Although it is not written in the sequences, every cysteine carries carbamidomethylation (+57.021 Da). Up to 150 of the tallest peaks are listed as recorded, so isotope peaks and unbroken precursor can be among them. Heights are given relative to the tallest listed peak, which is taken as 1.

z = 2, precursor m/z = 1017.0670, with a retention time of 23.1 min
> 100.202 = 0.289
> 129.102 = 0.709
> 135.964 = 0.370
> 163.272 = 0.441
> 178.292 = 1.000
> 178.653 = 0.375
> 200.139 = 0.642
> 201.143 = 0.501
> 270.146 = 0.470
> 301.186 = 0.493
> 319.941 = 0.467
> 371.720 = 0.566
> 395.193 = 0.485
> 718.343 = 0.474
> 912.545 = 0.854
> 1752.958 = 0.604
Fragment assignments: 129.10 is y1-H2O; 200.14 is b2; 270.15 is TPA internal; 301.19 is b3; 395.19 is PAPE internal; 912.55 is y8
What it could be:
1) AKTPAPEPDLTPNSLQLLK (0.60)

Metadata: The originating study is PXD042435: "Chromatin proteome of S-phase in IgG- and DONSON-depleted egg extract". The biological material was derived from Xenopus laevis. Sample conditions: material: egg extract replicating chromatin; fraction: band 10. Cleavage enzyme: trypsin. Instrument = Orbitrap Fusion Lumos.